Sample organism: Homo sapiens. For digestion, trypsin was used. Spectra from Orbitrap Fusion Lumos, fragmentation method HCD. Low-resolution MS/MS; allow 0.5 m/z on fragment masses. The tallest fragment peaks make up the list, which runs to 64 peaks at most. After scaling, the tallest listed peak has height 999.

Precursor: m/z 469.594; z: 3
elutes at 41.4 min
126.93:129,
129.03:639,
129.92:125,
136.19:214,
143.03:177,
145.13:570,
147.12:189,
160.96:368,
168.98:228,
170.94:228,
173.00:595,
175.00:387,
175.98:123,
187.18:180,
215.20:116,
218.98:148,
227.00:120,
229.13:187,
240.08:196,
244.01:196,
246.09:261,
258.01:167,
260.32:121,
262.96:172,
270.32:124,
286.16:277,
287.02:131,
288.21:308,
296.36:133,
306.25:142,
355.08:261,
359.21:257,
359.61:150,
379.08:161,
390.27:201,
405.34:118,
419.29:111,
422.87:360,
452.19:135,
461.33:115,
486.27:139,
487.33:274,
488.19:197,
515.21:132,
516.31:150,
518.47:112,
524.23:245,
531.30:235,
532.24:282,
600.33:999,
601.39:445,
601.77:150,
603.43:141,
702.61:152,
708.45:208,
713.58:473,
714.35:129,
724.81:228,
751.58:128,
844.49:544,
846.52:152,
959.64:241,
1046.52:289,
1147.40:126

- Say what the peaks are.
  y1 175.00
y2 246.09
y3 359.21
y4 487.33
y5 600.33
y6 713.58
y7 844.49
y7++ 422.87
y8 959.64
y9 1046.52
y9++ 524.23
b2 173.00
y2-NH3 229.13
a2 145.13
y5 isotope 601.39

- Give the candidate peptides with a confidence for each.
    ATSTSDMLLKLAR: 99%

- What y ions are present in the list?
  y1, y2, y3, y4, y5, y6, y7, y8 and y9.

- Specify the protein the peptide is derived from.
  Pre-mRNA-splicing factor RBM22 (RBM22, Q9NW64), residues 140 to 152.